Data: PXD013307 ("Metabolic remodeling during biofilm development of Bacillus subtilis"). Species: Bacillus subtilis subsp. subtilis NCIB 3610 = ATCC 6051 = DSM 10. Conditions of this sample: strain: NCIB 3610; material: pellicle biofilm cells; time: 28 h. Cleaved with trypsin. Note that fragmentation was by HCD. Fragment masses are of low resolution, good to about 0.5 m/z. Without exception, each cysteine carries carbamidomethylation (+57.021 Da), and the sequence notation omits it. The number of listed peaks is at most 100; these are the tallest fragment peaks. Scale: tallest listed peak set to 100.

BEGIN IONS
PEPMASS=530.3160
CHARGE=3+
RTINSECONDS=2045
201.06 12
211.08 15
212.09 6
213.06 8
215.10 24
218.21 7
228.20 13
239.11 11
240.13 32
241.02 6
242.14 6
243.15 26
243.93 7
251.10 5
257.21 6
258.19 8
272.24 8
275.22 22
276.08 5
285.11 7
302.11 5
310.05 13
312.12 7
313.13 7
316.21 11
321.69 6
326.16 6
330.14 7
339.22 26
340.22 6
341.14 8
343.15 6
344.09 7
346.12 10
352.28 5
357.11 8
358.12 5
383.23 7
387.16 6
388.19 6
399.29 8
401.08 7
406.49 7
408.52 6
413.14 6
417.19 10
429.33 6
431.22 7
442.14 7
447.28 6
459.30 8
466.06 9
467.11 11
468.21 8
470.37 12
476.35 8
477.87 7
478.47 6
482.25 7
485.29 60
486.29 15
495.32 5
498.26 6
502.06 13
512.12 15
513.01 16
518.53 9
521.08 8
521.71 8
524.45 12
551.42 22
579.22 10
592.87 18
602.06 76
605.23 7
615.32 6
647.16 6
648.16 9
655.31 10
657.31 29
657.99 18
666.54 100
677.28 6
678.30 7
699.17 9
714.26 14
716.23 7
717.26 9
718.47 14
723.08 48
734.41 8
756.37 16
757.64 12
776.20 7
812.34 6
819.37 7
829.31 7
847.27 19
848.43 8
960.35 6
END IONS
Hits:
- GSLETFK[Butyryl]TGIPLKK (confidence 90%)
Molecular formula: C74H125N17O21
Error: +1.6 ppm
Neutral mass: 1587.926 Da
Identified fragments:
240.13 → b3-H2O
243.15 → y4++
275.22 → y2
387.16 → b4
417.19 → b7++
477.87 → y8++
485.29 → y4
486.29 → y4 M+1
524.45 → parent-H2O+++
551.42 → y9++
602.06 → y10++
655.31 → y6
666.54 → y11++
723.08 → y12++
756.37 → y7